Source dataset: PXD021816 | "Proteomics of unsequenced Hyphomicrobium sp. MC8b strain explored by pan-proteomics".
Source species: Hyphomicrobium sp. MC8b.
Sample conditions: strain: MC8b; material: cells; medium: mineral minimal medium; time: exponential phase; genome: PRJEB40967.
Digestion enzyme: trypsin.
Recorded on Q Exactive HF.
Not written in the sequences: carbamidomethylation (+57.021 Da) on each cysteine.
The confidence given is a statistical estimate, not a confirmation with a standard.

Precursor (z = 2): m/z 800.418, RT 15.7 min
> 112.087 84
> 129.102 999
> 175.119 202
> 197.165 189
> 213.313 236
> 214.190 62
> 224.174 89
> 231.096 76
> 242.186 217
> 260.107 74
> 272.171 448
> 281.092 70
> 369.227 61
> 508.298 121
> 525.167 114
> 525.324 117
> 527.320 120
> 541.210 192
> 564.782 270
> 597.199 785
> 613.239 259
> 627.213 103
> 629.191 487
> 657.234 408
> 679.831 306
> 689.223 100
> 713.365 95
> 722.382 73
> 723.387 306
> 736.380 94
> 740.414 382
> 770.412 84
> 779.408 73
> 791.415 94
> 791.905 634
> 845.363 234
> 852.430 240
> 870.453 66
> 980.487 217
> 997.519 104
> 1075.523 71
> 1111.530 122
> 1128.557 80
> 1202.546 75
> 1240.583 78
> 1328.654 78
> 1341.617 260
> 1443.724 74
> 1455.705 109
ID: KLTEMQESGAPRPR (99%)
Modifications: none
Elemental formula: C66H114N22O22S
Explained intensity: 50%
Bond coverage: 8 of 13
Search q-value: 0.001
Protein: Small ribosomal subunit protein uS3 (rpsC, A0A1I7NCT6)
Precursor neutral mass: 1598.821 Da
Stretches of unproven order: T3-E4, Q6-E7, S8-A10, P11-R12
Peak identities: {"175.119": "y1", "272.171": "y2", "525.324": "y4", "740.414": "y7", "997.519": "y9", "1128.557": "y10", "564.782": "y10++", "679.831": "y12++", "736.380": "y13++", "242.186": "b2", "1075.523": "b10", "1328.654": "b12", "713.365": "b13++", "508.298": "y4-NH3", "723.387": "y7-NH3", "852.430": "y8-NH3", "980.487": "y9-NH3", "1111.530": "y10-NH3", "1240.583": "y11-NH3", "1341.617": "y12-NH3", "224.174": "b2-H2O", "214.190": "a2", "791.415": "prec-H2O++", "791.905": "prec-NH3++", "231.096": "TE internal", "260.107": "MQ internal", "112.087": "imm. R-NH3"}